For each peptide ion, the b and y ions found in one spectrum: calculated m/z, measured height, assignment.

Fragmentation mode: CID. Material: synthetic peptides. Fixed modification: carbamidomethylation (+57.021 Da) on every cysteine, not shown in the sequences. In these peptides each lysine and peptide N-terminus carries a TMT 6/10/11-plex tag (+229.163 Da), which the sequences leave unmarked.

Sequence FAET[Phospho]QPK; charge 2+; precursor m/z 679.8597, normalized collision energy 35
376.28 ... 29 (y1)
377.24 ... 19 (b1)
448.28 ... 12 (b2)
473.33 ... 100 (y2)
491.74 ... 3 (y6(2+))
577.32 ... 42 (b3)
601.39 ... 65 (y3)
758.33 ... 6 (b4)
782.40 ... 5 (y4)
886.39 ... 11 (b5)
911.44 ... 4 (y5)
982.48 ... 13 (y6)
983.44 ... 6 (b6)

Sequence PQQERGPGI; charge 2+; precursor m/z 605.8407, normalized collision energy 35
286.18 ... 22 (y3)
343.20 ... 17 (y4)
434.75 ... 100 (b5(2+))
455.28 ... 28 (b2)
463.26 ... 39 (b6(2+))
499.30 ... 61 (y5)
511.78 ... 6 (b7(2+))
540.29 ... 50 (b8(2+))
583.34 ... 56 (b3)
628.34 ... 17 (y6)
712.38 ... 83 (b4)
756.40 ... 22 (y7)
868.48 ... 22 (b5)
884.46 ... 17 (y8)

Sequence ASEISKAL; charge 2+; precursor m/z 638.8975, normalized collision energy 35
301.21 ... 21 (b1)
388.24 ... 11 (b2)
445.28 ... 3 (y6(2+))
488.80 ... 16 (y7(2+))
517.28 ... 53 (b3)
537.83 ... 91 (b6(2+))
560.40 ... 87 (y3)
573.35 ... 100 (b7(2+))
647.43 ... 33 (y4)
717.40 ... 38 (b5)
760.51 ... 41 (y5)
889.56 ... 12 (y6)
976.59 ... 45 (y7)

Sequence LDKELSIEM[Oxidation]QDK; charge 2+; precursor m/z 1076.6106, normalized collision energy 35
376.28 ... 100 (y1)
458.28 ... 25 (b2)
847.97 ... 100 (y10(2+))
944.58 ... 50 (b4)
1057.67 ... 25 (b5)
1386.82 ... 50 (b8)
1776.95 ... 75 (b11)

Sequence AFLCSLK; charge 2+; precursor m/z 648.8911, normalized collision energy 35
301.21 ... 60 (b1)
376.28 ... 81 (y1)
448.28 ... 74 (b2)
489.36 ... 28 (y2)
561.36 ... 79 (b3)
576.39 ... 47 (y3)
721.39 ... 35 (b4)
736.42 ... 100 (y4)
808.42 ... 30 (b5)
849.51 ... 59 (y5)
921.51 ... 42 (b6)
996.57 ... 77 (y6)

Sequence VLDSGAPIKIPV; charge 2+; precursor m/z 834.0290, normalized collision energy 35
329.24 ... 3 (b1)
442.32 ... 3 (b2)
555.86 ... 2 (y9(2+))
557.35 ... 20 (b3)
644.38 ... 3 (b4)
669.91 ... 2 (y11(2+))
670.42 ... 46 (b9(2+))
685.48 ... 2 (y4)
701.40 ... 3 (b5)
726.96 ... 100 (b10(2+))
772.44 ... 12 (b6)
775.49 ... 3 (b11(2+))
895.62 ... 10 (y6)
966.65 ... 1 (y7)
982.58 ... 3 (b8)
1023.68 ... 2 (y8)
1110.71 ... 12 (y9)
1225.74 ... 2 (y10)
1338.82 ... 3 (y11)
1339.83 ... 2 (b9)
1452.92 ... 1 (b10)

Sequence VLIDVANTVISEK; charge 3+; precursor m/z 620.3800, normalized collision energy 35
353.22 ... 2 (y4(2+))
376.28 ... 49 (y1)
505.32 ... 40 (y2)
510.30 ... 2 (y7(2+))
555.41 ... 18 (b3)
592.35 ... 89 (y3)
595.35 ... 4 (y9(2+))
670.43 ... 7 (b4)
705.43 ... 100 (y4)
709.41 ... 2 (y11(2+))
769.50 ... 4 (b5)
804.50 ... 7 (y5)
840.54 ... 7 (b6)
954.58 ... 4 (b7)
1055.63 ... 4 (b8)
1154.70 ... 4 (b9)